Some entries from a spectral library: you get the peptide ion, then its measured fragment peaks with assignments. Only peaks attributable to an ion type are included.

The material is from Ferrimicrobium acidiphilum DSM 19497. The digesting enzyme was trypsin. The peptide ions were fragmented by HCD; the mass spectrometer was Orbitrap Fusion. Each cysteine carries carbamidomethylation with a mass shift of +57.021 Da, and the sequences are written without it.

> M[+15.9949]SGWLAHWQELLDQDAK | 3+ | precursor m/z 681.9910
<peaks>
	159.092[14] [imm. W]
	207.080[19] [a(2)]
	218.150[28] [y(2)]
	235.075[33] [b(2)]
	292.098[7] [b(3)]
	461.237[14] [y(4)]
	576.264[35] [y(5)]
	660.658[19] [parent-CH4SO(3+)]
	660.996[26] [parent-CH4SO(3+) 13C]
	676.324[33] [parent-NH3(3+)]
	689.348[49] [y(6)]
	691.842[27] [y(11)(2+)]
	727.360[32] [y(12)(2+)]
	783.902[41] [y(13)(2+)]
	784.407[46] [y(13)(2+) 13C]
	802.435[21] [y(7)]
	876.943[26] [y(14)(2+)]
	877.445[37] [y(14)(2+) 13C]
	905.453[64] [y(15)(2+)]
	905.954[100] [y(15)(2+) 13C]
	931.478[37] [y(8)]
	940.457[10] [y(16)-NH3(2+)]
	948.967[44] [y(16)(2+)]
	949.470[61] [y(16)(2+) 13C]
	1042.516[11] [y(9)-NH3]
	1059.537[25] [y(9)]
	1245.623[30] [y(10)]
</peaks>
Confidence: 0.99

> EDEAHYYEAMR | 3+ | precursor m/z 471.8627
<peaks>
	136.076[83] [imm. Y]
	158.092[9] [y(1)-NH3]
	175.119[34] [y(1)]
	209.104[20] [int. AH]
	217.084[9] [a(2)]
	227.066[35] [b(2)-H2O]
	301.130[9] [int. HY]
	306.159[30] [y(2)]
	320.134[8] [int. EAH-H2O]
	338.147[9] [int. EAH]
	356.107[8] [b(3)-H2O]
	377.197[100] [y(3)]
	485.218[56] [y(7)(2+)]
	488.231[30] [y(4)-H2O]
	506.241[80] [y(4)]
	511.737[12] [y(8)-H2O(2+)]
	520.739[39] [y(8)(2+)]
	564.207[34] [b(5)-H2O]
	576.252[33] [y(9)-H2O(2+)]
	576.755[42] [y(9)-H2O(2+) 13C]
	585.257[11] [y(9)(2+)]
	642.776[18] [y(10)(2+)]
	669.306[47] [y(5)]
	727.274[47] [b(6)-H2O]
	832.370[70] [y(6)]
	890.336[25] [b(7)-H2O]
	969.434[10] [y(7)]
	1019.361[9] [b(8)-H2O]
	1020.364[9] [b(8)-H2O 13C]
</peaks>
Confidence: 0.99